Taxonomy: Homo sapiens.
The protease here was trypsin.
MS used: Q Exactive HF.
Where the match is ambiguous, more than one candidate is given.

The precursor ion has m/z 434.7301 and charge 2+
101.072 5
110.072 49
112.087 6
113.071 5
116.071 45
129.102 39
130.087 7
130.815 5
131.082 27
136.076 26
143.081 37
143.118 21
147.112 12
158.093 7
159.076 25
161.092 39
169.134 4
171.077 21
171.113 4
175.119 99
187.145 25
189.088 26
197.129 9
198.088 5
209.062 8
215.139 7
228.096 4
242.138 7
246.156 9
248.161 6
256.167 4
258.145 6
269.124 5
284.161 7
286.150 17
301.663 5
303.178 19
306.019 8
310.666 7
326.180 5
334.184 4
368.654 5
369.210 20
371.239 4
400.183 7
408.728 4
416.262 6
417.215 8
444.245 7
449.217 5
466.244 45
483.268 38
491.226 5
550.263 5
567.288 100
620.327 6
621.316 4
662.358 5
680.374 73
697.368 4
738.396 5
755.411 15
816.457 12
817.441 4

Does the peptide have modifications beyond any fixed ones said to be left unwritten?
No, there is none to report.

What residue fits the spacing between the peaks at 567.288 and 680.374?
The gap comes to 113.086. The residue that fits is leucine or isoleucine (L/I), residue mass 113.084.

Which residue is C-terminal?
Arginine, R.

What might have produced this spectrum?
STLTYQR [99%]

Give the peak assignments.
y1 175.119; y2 303.178; y3 466.244; y4 567.288; y5 680.374; b2 189.088; y1-NH3 158.093; y2-NH3 286.150; y3-NH3 449.217; y4-NH3 550.263; y5-H2O 662.358; b2-H2O 171.077; b3-H2O 284.161; a2 161.092; internal TL-CO 187.145; internal TL-H2O 197.129; internal TL 215.139; imm Q 101.072; imm R-NH3 112.087; imm Y 136.076

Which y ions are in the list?
y1, y2, y3, y4 and y5.